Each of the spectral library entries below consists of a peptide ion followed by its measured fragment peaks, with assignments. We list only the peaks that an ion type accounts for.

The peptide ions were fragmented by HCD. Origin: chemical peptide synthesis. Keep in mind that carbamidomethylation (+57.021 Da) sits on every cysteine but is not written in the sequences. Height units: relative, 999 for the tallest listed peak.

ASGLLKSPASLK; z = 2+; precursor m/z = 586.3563
129.103 (670) y1-18 / 130.087 (358) y1-17 / 131.082 (126) a2 / 141.066 (39) b2-18 / 143.118 (105) internal-GL-28
147.113 (754) y1 / 159.077 (177) b2 / 171.113 (57) internal-GL / 198.088 (603) b3-18 / 216.098 (431) b3
242.187 (286) y2-18 / 256.130 (81) internal-SPA / 258.145 (219) internal-SGL / 260.197 (311) y2 / 284.197 (48) internal-GLL
301.187 (999) a4 / 311.172 (78) b4-18 / 329.182 (777) b4 / 329.216 (43) y3-18 / 343.162 (72) internal-SPAS
347.230 (253) y3 / 365.727 (75) y7^2+ / 371.230 (133) internal-SGLL / 414.272 (282) a5 / 418.266 (48) y4
422.269 (179) y8^2+ / 424.255 (86) b5-18 / 442.266 (268) b5 / 447.757 (41) b10-18^2+ / 478.812 (154) y9^2+
497.310 (66) y5-18 / 507.322 (654) y10^2+ / 515.320 (567) y5 / 541.834 (56) y11-18^2+ / 550.839 (604) y11^2+
570.362 (68) b6 / 577.352 (359) precursor-18^2+ / 584.342 (218) y6-18 / 602.352 (910) y6 / 657.394 (176) b7
712.438 (61) y7-18 / 730.447 (773) y7 / 754.448 (38) b8 / 843.532 (610) y8 / 894.507 (94) b10-18
912.517 (137) b10 / 1013.638 (113) y10 / 1025.603 (82) b11
Confidence: 0.99